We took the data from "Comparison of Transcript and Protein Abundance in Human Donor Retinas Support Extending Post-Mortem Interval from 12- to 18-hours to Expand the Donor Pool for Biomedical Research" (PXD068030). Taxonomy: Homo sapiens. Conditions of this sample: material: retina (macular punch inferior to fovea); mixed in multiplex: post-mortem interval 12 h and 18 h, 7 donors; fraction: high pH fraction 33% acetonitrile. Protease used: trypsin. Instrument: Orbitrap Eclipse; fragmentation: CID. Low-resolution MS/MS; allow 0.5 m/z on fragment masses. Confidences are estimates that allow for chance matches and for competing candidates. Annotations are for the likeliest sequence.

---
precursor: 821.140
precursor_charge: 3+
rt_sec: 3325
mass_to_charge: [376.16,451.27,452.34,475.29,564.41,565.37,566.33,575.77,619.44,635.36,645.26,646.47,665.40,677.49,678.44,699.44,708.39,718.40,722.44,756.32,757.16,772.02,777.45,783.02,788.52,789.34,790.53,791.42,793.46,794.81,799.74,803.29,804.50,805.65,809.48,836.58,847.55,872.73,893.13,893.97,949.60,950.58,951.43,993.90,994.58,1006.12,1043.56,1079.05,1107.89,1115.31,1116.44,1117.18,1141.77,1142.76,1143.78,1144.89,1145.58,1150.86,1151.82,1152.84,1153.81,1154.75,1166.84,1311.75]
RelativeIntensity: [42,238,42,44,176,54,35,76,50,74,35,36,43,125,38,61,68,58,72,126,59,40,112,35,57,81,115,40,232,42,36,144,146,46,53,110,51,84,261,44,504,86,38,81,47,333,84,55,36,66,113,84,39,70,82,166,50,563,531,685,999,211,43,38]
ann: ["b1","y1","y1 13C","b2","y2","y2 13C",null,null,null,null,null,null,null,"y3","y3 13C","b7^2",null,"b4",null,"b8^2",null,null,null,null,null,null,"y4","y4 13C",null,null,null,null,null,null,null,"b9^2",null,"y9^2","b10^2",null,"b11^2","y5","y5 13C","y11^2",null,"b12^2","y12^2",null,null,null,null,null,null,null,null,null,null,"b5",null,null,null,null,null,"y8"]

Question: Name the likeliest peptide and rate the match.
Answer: [+304.2071]-AVNEK[+304.2071]SC[+57.0215]NC[+57.0215]LLLK[+304.2071] - 0.99

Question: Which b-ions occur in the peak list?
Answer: b1, b2, b4, b5, b7, b8, b9, b10, b11 and b12.